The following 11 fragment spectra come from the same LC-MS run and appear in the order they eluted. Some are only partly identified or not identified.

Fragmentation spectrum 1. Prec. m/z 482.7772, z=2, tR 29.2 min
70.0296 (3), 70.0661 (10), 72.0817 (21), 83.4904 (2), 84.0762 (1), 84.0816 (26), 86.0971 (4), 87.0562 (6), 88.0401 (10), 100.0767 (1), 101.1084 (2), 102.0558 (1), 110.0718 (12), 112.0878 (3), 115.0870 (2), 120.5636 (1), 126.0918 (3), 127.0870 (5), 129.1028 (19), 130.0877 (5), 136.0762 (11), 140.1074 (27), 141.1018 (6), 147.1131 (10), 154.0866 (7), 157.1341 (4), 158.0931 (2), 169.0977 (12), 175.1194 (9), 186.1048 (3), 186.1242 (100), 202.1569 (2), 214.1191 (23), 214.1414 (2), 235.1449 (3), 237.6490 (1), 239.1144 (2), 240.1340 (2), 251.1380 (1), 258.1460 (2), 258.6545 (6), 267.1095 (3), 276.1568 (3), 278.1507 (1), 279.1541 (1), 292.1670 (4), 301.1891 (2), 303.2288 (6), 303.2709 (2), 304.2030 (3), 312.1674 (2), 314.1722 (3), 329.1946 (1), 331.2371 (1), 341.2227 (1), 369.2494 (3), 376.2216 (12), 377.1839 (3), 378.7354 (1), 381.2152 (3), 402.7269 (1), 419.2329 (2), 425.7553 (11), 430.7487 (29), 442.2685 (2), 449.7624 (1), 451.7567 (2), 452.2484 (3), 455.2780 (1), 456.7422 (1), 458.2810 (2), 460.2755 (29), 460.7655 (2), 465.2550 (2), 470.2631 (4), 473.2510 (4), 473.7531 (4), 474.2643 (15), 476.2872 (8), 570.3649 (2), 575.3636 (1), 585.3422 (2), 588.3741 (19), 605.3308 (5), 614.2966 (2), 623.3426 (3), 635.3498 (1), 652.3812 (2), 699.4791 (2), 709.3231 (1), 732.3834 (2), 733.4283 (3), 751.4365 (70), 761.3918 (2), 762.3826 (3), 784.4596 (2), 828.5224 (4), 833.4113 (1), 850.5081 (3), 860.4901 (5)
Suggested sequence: NVYKK[Propionyl]EK (0.90)
Mods: propionylation on K5 | Molecular formula: C44H73N11O13 | Intensity explained: 61% | Protein: Large ribosomal subunit protein eL13 (RPL13, P26373)
Annotated peaks: Imm-V (72.0817); Imm-K-NH3 (84.0816); a1 (87.0562); Imm-K (101.1084); Imm-E (102.0558); y1-H2O (129.1028); y1-NH3 (130.0877); Imm-Y (136.0762); y1 (147.1131); a2 (186.1242); b2 (214.1191); y2-H2O (258.1460); y2 (276.1568); int YK (292.1670); int K[Propionyl]E (314.1722); y5++ (376.2216); b3 (377.1839); y6++ (425.7553); y3-H2O (442.2685); y3 (460.2755); p-NH3++ (474.2643); int YKK[Propionyl] (476.2872); y4-H2O (570.3649); y4 (588.3741); int YKK[Propionyl]E (605.3308); y5-H2O (733.4283); y5 (751.4365); y6 (850.5081)

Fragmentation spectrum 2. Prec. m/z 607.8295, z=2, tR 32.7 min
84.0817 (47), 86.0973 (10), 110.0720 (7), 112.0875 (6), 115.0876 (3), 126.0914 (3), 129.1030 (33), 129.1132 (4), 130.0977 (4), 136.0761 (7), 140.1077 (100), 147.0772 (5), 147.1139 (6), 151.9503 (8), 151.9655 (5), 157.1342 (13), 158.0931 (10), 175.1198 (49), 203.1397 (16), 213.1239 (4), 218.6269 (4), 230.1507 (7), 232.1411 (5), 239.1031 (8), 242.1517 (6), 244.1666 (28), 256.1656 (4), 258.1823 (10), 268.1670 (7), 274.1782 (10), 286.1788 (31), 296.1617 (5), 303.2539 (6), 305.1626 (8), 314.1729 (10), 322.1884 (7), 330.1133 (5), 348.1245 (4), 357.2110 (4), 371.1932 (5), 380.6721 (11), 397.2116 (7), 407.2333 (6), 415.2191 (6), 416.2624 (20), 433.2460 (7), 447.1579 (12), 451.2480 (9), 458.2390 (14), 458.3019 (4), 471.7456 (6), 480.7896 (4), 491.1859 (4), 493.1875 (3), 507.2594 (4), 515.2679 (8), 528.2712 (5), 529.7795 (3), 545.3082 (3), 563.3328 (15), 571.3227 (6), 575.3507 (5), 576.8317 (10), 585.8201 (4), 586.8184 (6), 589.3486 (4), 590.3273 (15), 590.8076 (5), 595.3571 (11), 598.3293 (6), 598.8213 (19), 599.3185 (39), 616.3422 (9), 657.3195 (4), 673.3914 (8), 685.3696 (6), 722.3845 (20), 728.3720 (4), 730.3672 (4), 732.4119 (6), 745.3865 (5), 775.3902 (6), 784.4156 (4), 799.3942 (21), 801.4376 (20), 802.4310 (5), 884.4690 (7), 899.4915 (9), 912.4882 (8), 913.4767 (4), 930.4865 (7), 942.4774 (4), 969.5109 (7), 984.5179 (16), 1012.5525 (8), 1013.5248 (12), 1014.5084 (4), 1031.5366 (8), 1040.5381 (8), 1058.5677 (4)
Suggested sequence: K[Propionyl]EREAELGAR (0.80)
Annotated peaks: Imm-L/I (86.0973); Imm-R-NH3 (112.0875); Imm-R (129.1132); a1 (157.1342); y1-NH3 (158.0931); y1 (175.1198); int LGA (242.1517); a2 (286.1788); b2-H2O (296.1617); b2 (314.1729); int AELG (371.1932); y4 (416.2624); y8++ (451.2480); y9-NH3++ (507.2594); y5-NH3 (528.2712); y5 (545.3082); a4 (571.3227); y6-H2O (598.3293); p-H2O++ (598.8213); b4 (599.3185); y6 (616.3422); y7 (745.3865); b6 (799.3942); y8-NH3 (884.4690); b7 (912.4882); b8 (969.5109); a9 (1012.5525); b9 (1040.5381)

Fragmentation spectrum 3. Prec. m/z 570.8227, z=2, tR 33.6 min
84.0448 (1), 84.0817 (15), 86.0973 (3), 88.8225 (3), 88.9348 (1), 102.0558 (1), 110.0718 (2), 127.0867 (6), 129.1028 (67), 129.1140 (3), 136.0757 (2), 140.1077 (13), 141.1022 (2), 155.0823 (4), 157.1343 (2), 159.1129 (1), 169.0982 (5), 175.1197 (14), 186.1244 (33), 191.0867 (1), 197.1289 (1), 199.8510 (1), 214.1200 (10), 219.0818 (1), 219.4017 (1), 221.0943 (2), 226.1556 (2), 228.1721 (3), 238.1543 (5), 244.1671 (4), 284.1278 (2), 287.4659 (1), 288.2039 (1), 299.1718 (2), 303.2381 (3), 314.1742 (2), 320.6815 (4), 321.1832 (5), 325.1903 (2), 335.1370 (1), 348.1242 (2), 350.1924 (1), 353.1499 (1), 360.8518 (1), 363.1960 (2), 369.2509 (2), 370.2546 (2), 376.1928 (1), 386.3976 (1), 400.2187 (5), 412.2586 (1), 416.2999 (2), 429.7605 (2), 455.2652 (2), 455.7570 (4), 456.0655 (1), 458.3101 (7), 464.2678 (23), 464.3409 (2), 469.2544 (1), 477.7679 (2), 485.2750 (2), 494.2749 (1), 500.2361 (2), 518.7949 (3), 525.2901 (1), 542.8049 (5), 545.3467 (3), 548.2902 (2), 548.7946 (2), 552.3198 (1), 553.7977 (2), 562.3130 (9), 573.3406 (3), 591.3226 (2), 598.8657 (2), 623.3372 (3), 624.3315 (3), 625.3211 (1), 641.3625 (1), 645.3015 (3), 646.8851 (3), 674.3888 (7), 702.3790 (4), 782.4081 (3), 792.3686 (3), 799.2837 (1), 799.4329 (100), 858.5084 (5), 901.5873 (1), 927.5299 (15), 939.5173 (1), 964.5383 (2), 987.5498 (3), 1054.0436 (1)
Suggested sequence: NVKPEDVK[Propionyl]R (0.80)
Annotated peaks: Imm-E-H2O (84.0448); Imm-K-NH3 (84.0817); Imm-E (102.0558); Imm-R (129.1140); y1 (175.1197); a2 (186.1244); b2 (214.1200); int KP (226.1556); int VK (228.1721); b3-NH3 (325.1903); y6++ (400.2187); y7-H2O++ (455.2652); y7-NH3++ (455.7570); y3 (458.3101); y7++ (464.2678); p-NH3++ (562.3130); y4 (573.3406); int PEDVK[Propionyl] (625.3211); y5 (702.3790); b7 (782.4081); y6 (799.4329); y7 (927.5299)

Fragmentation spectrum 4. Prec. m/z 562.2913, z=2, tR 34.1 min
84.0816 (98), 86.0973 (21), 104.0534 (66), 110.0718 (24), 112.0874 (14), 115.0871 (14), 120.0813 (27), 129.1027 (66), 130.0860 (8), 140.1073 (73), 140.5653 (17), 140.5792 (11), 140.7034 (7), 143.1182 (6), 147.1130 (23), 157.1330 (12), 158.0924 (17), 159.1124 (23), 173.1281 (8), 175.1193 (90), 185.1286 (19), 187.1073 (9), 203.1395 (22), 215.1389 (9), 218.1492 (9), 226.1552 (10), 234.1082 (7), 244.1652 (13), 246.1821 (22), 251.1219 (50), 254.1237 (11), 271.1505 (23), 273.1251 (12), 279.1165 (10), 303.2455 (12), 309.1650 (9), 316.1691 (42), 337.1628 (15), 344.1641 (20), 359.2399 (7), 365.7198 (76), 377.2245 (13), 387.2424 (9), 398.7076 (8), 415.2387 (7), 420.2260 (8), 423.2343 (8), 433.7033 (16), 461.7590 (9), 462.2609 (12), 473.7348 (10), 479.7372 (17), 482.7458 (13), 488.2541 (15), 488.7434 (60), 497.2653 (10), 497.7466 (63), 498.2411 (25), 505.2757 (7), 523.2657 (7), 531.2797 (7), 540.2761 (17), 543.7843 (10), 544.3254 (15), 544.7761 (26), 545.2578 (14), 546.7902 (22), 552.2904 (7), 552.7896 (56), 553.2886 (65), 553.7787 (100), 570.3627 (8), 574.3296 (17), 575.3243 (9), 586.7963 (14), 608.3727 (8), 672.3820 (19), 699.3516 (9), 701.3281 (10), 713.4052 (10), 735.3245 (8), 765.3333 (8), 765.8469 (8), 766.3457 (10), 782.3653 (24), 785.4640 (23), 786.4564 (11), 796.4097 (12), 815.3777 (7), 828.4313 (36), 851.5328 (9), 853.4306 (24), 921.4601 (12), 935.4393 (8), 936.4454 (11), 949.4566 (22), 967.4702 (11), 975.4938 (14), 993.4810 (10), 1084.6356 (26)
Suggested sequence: MFDRNTK[Propionyl]R (0.90)
Mods: propionylation on K7 | Molecular formula: C47H78N16O14S | Intensity explained: 29%
Annotated peaks: Imm-M (104.0534); Imm-R-NH3 (112.0874); Imm-F (120.0813); y1-NH3 (158.0924); y1 (175.1193); a2 (251.1219); b2 (279.1165); y2 (359.2399); y5++ (365.7198); y6++ (423.2343); y7-NH3++ (488.2541); p-NH3++ (553.7787); y4 (574.3296); y5-NH3 (713.4052); b6 (765.3333); y6-NH3 (828.4313); a7 (921.4601); b7 (949.4566); y7-NH3 (975.4938)

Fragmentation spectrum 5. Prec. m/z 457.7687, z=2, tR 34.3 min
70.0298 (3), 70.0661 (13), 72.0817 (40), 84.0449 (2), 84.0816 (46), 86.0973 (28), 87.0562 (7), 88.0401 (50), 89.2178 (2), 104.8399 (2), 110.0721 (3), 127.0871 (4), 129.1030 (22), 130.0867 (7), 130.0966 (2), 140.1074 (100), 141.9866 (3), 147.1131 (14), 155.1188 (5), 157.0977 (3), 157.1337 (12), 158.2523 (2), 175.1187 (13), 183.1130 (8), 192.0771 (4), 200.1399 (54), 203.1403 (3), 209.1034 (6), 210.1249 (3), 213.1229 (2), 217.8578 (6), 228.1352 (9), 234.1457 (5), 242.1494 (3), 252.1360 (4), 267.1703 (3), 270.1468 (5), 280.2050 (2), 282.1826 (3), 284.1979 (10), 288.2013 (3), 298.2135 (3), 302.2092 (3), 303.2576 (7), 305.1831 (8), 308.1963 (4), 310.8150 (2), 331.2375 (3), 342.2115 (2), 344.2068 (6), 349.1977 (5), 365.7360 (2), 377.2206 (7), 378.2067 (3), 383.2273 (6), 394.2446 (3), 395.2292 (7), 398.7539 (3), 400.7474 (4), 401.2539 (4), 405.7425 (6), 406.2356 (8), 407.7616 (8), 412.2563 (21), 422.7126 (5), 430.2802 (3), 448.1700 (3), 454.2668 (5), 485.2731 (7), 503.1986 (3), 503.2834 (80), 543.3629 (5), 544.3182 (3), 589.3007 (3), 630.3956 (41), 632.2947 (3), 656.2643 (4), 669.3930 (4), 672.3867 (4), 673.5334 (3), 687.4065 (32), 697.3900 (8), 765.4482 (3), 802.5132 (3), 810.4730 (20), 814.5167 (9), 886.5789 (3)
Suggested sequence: NLK[Propionyl]PTASK (0.90)
Mods: propionylation on K3 | Molecular formula: C40H71N11O13 | Intensity explained: 45% | Protein: PDZ and LIM domain protein 4 (PDLIM4, P50479)
Annotated peaks: Imm-P (70.0661); Imm-K-NH3 (84.0816); Imm-L/I (86.0973); a1 (87.0562); y1-H2O (129.1030); y1-NH3 (130.0867); y1 (147.1131); a2 (200.1399); b2-H2O (210.1249); b2 (228.1352); y2 (234.1457); int PTA-H2O (252.1360); int PTA (270.1468); y3 (305.1831); y6++ (344.2068); int K[Propionyl]PT (383.2273); b3-H2O (394.2446); b3-NH3 (395.2292); y7++ (400.7474); y4 (406.2356); b3 (412.2563); int K[Propionyl]PTA (454.2668); y5-H2O (485.2731); y5 (503.2834); y6-H2O (669.3930); y6 (687.4065)

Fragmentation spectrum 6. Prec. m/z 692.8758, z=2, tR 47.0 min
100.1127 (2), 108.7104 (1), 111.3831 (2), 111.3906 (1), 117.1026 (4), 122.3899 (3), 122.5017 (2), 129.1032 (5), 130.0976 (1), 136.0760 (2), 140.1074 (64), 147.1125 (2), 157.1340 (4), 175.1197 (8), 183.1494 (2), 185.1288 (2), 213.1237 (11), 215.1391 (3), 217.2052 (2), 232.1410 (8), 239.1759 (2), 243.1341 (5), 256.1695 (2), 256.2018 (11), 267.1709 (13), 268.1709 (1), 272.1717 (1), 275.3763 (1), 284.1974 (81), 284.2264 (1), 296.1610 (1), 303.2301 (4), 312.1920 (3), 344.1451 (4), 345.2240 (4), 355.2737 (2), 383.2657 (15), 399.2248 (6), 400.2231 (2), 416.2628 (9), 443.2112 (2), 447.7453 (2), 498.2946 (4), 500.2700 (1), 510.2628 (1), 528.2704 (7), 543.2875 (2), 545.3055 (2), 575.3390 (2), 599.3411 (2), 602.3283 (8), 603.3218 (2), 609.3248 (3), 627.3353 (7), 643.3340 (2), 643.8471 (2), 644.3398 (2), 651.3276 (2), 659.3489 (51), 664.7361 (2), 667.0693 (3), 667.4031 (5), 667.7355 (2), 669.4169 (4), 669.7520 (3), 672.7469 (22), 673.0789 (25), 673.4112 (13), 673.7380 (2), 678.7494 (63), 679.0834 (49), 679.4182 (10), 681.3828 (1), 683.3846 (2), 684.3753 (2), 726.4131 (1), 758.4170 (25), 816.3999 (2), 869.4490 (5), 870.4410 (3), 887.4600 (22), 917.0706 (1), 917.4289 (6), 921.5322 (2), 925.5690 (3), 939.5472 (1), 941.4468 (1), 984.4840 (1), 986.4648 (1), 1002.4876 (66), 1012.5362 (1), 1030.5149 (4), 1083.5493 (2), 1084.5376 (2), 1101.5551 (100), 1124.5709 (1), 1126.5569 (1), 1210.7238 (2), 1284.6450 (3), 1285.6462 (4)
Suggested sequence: VK[Propionyl]VDEVGGEALGR (0.90)
Mods: propionylation on K2 | Molecular formula: C59H101N17O21 | Intensity explained: 55%
Annotated peaks: int AL-CO (157.1340); y1 (175.1197); int AL (185.1288); y2 (232.1410); a2 (256.2018); b2-NH3 (267.1709); b2 (284.1974); int VDE (344.1451); y3 (345.2240); a3 (355.2737); b3 (383.2657); int K[Propionyl]VD (399.2248); y4 (416.2628); int VDEV (443.2112); b4 (498.2946); int K[Propionyl]VDE (528.2704); y5 (545.3055); a5 (599.3411); y6 (602.3283); b5-H2O (609.3248); b5 (627.3353); y7 (659.3489); y8 (758.4170); y9-H2O (869.4490); y9-NH3 (870.4410); y9 (887.4600); y10-H2O (984.4840); y10 (1002.4876); y11-H2O (1083.5493); y11-NH3 (1084.5376); y11 (1101.5551)

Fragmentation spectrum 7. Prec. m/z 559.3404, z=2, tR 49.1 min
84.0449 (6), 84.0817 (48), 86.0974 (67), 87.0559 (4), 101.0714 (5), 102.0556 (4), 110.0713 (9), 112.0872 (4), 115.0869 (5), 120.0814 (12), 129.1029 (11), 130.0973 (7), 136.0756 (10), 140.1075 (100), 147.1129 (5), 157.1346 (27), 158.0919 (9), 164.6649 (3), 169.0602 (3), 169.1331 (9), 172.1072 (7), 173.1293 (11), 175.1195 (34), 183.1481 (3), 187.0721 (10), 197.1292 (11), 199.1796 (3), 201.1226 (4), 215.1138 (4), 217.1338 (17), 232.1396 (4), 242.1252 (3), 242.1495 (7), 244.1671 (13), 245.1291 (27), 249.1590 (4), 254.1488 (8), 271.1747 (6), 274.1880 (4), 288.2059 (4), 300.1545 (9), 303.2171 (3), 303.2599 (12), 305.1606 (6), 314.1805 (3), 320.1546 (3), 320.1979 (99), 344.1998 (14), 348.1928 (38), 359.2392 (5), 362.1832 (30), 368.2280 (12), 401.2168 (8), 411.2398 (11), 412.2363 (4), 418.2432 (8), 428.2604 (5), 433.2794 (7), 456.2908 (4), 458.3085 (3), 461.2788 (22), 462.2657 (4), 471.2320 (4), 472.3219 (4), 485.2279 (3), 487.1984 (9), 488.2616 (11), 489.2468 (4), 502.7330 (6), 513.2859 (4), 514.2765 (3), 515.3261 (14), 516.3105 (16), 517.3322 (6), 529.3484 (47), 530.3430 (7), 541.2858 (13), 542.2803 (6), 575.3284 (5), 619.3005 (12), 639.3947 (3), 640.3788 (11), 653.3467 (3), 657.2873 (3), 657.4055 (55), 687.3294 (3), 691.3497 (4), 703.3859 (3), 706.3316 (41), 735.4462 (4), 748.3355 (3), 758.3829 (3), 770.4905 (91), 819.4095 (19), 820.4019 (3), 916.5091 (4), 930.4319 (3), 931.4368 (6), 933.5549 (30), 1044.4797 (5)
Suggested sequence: K[Propionyl]YIQGLK[Propionyl]R (0.90)
Mods: propionylation on K1 and propionylation on K7 | Molecular formula: C52H88N14O13 | Intensity explained: 44% | Protein: Pre-mRNA-splicing factor 18 (PRPF18, Q99633)
Annotated peaks: Imm-Q-NH3 (84.0449); Imm-L/I (86.0974); Imm-Q (101.0714); Imm-R-NH3 (112.0872); Imm-Y (136.0756); a1 (157.1346); y1-NH3 (158.0919); y1 (175.1195); int IQ (242.1495); a2 (320.1979); b2 (348.1928); y2 (359.2392); a3 (433.2794); b3 (461.2788); y3 (472.3219); y4 (529.3484); y5-NH3 (640.3788); y5 (657.4055); y6 (770.4905); y7 (933.5549)

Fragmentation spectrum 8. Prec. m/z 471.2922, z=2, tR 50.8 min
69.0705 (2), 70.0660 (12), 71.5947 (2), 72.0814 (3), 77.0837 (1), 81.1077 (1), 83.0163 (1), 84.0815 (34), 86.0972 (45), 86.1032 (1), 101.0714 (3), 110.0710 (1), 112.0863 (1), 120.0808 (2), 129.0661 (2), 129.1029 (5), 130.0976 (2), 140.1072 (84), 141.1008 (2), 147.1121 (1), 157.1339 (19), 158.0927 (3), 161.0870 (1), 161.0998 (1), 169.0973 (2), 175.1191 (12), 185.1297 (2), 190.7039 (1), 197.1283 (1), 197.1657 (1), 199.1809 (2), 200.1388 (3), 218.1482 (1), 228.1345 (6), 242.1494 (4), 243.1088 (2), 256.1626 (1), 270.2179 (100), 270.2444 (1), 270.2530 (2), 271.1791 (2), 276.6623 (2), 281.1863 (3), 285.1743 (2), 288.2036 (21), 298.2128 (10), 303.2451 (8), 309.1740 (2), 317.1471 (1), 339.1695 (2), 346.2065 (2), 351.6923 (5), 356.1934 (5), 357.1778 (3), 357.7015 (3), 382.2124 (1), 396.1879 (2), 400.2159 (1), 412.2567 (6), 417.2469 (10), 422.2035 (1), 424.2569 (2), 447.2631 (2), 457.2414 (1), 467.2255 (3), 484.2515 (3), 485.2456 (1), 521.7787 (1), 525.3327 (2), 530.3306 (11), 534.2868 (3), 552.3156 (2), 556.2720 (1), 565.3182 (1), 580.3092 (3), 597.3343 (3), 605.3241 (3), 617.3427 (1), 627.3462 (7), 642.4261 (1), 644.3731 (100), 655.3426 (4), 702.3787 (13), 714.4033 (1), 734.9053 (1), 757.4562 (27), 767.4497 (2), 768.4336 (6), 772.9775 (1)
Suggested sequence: K[Propionyl]INLELR (0.90)
Mods: propionylation on K1 | Molecular formula: C42H76N12O12 | Intensity explained: 58% | Protein: Acidic leucine-rich nuclear phosphoprotein 32 family member E (ANP32E, Q9BTT0)
Annotated peaks: Imm-L/I (86.0972); Imm-R-NH3 (112.0863); a1 (157.1339); y1-NH3 (158.0927); y1 (175.1191); int IN-CO (200.1388); int IN (228.1345); a2 (270.2179); y2-NH3 (271.1791); b2-NH3 (281.1863); y2 (288.2036); b2 (298.2128); int NLE-H2O (339.1695); int NLE (357.1778); y3-NH3 (400.2159); b3 (412.2567); y3 (417.2469); y4 (530.3306); y5-NH3 (627.3462); y5 (644.3731); y6 (757.4562)

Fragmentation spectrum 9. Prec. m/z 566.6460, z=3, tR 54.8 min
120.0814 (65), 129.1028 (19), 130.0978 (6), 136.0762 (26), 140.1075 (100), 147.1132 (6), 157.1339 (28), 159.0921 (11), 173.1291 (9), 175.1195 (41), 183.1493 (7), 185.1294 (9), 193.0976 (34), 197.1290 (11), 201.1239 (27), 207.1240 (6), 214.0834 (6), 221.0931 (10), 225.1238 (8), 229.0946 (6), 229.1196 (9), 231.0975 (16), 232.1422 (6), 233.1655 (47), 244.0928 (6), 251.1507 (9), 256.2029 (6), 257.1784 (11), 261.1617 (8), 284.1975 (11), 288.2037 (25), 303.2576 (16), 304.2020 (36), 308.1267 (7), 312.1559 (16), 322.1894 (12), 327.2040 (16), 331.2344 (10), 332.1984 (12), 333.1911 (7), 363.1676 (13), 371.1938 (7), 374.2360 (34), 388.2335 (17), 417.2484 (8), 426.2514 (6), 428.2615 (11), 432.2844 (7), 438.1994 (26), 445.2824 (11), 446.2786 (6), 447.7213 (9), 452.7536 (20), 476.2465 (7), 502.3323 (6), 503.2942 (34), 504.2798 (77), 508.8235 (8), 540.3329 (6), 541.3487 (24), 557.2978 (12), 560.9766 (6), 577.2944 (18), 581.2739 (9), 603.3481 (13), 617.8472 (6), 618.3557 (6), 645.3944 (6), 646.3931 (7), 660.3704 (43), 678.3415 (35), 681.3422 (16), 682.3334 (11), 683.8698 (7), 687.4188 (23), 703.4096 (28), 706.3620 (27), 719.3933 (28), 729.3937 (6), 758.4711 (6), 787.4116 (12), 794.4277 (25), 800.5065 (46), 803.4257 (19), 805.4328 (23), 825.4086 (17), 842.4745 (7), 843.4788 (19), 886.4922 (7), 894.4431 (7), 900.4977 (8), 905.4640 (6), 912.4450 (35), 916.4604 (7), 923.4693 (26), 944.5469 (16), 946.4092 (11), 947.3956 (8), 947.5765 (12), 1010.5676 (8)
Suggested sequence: FIADQLDHLNVTK[Propionyl]K (0.75)
Annotated peaks: Imm-F (120.0814); y1-H2O (129.1028); y1 (147.1132); a2 (233.1655); y4-H2O++ (257.1784); b2 (261.1617); a3 (304.2020); y2 (331.2344); b3 (332.1984); y3 (432.2844); p-NH3+++ (560.9766); y10-NH3++ (617.8472); y5 (645.3944); y11++ (683.8698); y12++ (719.3933); y6 (758.4711); y8 (1010.5676)

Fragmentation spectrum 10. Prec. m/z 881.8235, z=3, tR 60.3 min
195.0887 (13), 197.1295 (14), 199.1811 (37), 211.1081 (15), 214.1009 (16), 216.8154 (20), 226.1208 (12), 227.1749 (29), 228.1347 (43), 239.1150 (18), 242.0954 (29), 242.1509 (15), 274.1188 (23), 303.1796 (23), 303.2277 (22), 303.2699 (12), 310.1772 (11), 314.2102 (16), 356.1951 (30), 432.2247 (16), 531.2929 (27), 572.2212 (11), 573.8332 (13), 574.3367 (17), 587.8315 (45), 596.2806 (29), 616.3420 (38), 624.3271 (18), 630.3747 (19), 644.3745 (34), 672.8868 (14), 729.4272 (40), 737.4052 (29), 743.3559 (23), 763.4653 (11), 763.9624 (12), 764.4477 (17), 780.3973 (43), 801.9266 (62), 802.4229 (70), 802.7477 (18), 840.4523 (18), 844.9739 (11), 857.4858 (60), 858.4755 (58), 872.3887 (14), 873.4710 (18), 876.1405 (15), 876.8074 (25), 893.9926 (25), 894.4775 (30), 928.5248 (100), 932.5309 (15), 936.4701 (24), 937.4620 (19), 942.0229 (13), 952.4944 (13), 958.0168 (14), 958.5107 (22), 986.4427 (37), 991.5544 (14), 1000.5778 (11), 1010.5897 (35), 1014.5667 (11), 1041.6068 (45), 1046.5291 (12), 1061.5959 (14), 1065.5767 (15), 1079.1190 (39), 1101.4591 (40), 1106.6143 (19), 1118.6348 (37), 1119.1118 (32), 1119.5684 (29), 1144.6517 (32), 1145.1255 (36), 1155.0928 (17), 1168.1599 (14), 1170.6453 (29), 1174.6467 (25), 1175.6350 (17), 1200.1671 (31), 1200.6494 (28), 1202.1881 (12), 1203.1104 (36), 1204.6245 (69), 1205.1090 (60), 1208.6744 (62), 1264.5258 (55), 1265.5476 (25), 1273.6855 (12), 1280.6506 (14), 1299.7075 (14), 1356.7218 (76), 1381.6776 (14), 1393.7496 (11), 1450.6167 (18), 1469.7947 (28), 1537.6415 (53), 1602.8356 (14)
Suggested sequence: VQQMHRPK[Propionyl]LIGEELAQLK[Propionyl]EQR (0.90)
Mods: propionylation on K8 and propionylation on K18 | Molecular formula: C115H195N35O34S | Intensity explained: 52% | Protein: Ataxin-3 (ATXN3, P54252)
Annotated peaks: int LI-CO (199.1811); b2-NH3 (211.1081); int LI (227.1749); b2 (228.1347); int QL (242.1509); y2 (303.1796); b3 (356.1951); y3 (432.2247); b8++ (531.2929); b9++ (587.8315); y4 (616.3420); b10++ (644.3745); b11++ (672.8868); y5 (729.4272); b12++ (737.4052); b6 (780.3973); b13++ (801.9266); b13++ M+1 (802.4229); y6-NH3 (840.4523); y6 (857.4858); b14++ (858.4755); p-NH3+++ (876.1405); b15++ (893.9926); y7 (928.5248); y15++ (932.5309); b16++ (958.0168); b16++ M+1 (958.5107); y16++ (1010.5897); b17++ (1014.5667); y8 (1041.6068); y17++ (1079.1190); b18++ (1106.6143); y18++ (1144.6517); y9 (1170.6453); b9 (1174.6467); y19-NH3++ (1200.1671); y19++ (1208.6744); y10 (1299.7075); y11 (1356.7218); y12 (1469.7947); b13 (1602.8356)

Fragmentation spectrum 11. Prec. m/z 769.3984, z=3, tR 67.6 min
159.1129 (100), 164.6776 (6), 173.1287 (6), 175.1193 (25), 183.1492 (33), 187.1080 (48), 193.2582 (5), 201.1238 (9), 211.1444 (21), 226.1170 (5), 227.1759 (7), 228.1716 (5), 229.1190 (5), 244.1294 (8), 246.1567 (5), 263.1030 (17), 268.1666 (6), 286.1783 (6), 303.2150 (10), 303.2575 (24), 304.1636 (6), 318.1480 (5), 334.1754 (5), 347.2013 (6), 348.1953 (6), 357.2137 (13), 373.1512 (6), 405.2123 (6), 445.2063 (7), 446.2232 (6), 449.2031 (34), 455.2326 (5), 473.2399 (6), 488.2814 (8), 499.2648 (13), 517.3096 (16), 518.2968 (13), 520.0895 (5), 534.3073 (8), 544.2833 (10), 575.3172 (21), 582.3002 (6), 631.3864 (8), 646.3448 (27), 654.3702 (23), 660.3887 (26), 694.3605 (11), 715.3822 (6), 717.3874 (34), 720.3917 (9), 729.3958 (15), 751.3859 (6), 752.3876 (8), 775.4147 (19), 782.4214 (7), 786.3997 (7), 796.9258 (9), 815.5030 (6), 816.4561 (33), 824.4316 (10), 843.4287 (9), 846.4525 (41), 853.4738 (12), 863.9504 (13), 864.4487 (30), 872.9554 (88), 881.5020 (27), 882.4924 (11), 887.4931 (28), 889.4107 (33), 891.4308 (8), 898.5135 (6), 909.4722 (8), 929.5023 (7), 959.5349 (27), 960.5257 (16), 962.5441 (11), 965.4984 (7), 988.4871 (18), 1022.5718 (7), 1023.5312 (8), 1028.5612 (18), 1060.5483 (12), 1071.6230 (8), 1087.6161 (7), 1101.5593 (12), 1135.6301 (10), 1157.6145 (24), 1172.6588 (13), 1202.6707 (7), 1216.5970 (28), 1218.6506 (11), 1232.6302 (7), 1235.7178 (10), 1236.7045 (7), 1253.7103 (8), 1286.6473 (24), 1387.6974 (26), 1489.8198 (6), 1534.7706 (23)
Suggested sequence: SVFDIPIFTEEFLNHSK[Propionyl]AR (0.90)
Mods: propionylation on K17 | Molecular formula: C107H160N26O31 | Intensity explained: 40% | Protein: High mobility group protein 20A (HMG20A, Q9NP66)
Annotated peaks: a2 (159.1129); y1 (175.1193); b2 (187.1080); y2 (246.1567); b3 (334.1754); b4 (449.2031); int FDIP (473.2399); y4 (517.3096); b5-H2O (544.2833); y5 (654.3702); y11++ (694.3605); y6-NH3 (751.3859); y13++ (824.4316); y14-H2O++ (863.9504); y14-NH3++ (864.4487); y14++ (872.9554); y7 (881.5020); y15++ (929.5023); y8 (1028.5612); y17++ (1060.5483); y18-NH3++ (1101.5593); y9 (1157.6145); y10 (1286.6473); y11 (1387.6974); y12 (1534.7706)

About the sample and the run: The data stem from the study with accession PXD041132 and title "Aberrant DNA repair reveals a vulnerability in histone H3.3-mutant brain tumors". The biological material was derived from Homo sapiens. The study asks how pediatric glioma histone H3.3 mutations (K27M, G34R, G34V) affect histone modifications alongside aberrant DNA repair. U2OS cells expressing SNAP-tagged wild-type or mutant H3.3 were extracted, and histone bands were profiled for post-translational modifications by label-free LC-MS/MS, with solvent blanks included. Sample conditions: strain: U2OS; material: cells (histone gel bands from total extract). The peptides result from digestion with trypsin. Instrument: Q Exactive HF; fragmentation: HCD.